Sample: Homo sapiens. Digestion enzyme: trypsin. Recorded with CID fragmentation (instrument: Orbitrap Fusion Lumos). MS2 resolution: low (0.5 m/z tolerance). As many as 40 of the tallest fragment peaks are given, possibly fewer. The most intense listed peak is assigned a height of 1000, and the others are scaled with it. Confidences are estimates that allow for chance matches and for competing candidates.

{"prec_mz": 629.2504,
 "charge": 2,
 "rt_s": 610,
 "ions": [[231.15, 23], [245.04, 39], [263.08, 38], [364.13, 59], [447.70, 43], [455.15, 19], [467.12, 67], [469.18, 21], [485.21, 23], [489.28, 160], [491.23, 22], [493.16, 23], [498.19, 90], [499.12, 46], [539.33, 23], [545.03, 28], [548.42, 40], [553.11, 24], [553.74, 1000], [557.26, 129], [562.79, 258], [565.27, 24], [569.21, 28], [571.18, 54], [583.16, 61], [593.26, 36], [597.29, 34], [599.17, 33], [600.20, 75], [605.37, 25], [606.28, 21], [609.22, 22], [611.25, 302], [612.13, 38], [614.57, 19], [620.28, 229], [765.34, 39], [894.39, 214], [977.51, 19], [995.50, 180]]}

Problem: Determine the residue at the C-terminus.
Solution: D, that is, aspartate.

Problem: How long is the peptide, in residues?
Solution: It contains 8 residues.

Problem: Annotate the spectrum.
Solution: y2 = 263.08; y3 = 364.13; y4 = 493.16; b2 = 491.23; b3 = 605.37; b4 = 765.34; b5 = 894.39; b6 = 995.50; y2-H2O = 245.04; b6-H2O = 977.51; parent-H2O(2+) = 620.28

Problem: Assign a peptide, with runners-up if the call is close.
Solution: (+229.16)-TC(+57.02)NC(+57.02)ETED
Estimated probability: 99%
Other possibilities: none

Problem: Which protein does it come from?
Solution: Heterogeneous nuclear ribonucleoprotein U (HNRNPU, Q00839), residues 388 to 395.

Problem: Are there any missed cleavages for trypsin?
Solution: No missed cleavages.

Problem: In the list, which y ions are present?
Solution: y2, y3 and y4.